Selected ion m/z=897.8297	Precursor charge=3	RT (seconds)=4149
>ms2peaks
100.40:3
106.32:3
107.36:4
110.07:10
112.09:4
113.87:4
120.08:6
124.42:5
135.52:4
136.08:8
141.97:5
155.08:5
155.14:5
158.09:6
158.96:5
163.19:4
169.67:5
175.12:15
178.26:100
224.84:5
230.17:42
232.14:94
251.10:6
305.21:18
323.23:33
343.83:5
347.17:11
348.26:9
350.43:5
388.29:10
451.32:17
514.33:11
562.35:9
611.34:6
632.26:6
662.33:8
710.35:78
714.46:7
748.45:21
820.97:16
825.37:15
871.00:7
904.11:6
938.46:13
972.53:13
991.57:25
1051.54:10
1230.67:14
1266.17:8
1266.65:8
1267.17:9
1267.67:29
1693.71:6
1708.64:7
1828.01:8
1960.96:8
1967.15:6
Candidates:
- SLK(tmtpro)DTTEK(tmtpro)ELLDSYIDGR [0.90]
Mods: a TMTpro tag on K3 and a TMTpro tag on K8
Calculated mass: 2690.4624 Da
Precursor mass error: +1.8 ppm
Share of listed intensity explained: 47%
Bond coverage: 8 of 17
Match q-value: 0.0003
Protein's organism: Mus musculus
Precursor neutral mass: 2690.467 Da
Peak assignments:
imm R-NH3: 112.09
imm Y: 136.08
y1-NH3: 158.09
y1: 175.12
y2: 232.14
SY internal: 251.10
tag ion: 305.21
y3: 347.17
EK(tmtpro) internal: 562.35
y6: 710.35
b4: 748.45
b9(2+): 820.97
y7: 825.37
y8: 938.46
y14(2+): 972.53
b12(2+): 991.57
y9: 1051.54
b16(2+): 1230.67

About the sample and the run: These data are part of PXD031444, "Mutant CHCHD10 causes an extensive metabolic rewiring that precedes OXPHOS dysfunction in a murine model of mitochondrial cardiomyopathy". Organism(s): Mus musculus. Recorded for this sample: material: heart. The peptides result from digestion with trypsin. How were the spectra acquired? On Orbitrap Fusion Lumos, using HCD.